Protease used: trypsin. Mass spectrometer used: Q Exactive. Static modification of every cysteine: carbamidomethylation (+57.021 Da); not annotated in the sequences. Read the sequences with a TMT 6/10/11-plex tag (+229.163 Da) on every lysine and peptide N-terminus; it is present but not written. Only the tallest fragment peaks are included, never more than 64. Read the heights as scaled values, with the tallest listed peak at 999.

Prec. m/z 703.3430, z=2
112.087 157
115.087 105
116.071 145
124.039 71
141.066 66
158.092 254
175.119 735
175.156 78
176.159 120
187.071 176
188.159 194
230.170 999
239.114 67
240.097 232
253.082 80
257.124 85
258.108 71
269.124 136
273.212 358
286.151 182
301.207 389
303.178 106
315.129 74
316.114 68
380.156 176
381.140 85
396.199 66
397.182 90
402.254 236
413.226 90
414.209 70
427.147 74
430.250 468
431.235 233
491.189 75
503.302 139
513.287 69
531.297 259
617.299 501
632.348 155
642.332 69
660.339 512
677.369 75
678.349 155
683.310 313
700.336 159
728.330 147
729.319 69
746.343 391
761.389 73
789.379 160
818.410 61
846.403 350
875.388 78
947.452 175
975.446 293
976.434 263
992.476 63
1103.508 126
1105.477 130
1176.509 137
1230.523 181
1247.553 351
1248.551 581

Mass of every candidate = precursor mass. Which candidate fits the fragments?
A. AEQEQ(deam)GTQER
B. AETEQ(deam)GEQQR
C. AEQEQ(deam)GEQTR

Best fit: B
The b and y ions that match come to 5 for A, 16 for B and 5 for C.

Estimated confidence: high
Annotated peaks:
immonium R-NH3	112.087
y1-NH3	158.092
y1	175.119
int. Q(deam)G	187.071
cleaved tag	230.170
int. EQ-H2O	240.097
int. QQ	257.124
int. EQ	258.108
a1	273.212
y2-NH3	286.151
b1	301.207
y2	303.178
int. GEQ	315.129
int. EQ(deam)G	316.114
a2	402.254
y3-H2O	413.226
y3-NH3	414.209
b2	430.250
y3	431.235
a3	503.302
b3-H2O	513.287
b3	531.297
y5	617.299
a4	632.348
b4-H2O	642.332
b4	660.339
y6-H2O	728.330
y6-NH3	729.319
y6	746.343
a5	761.389
b5	789.379
a6	818.410
b6	846.403
y7	875.388
a7	947.452
b7	975.446
y8	976.434
b8	1103.508
y9	1105.477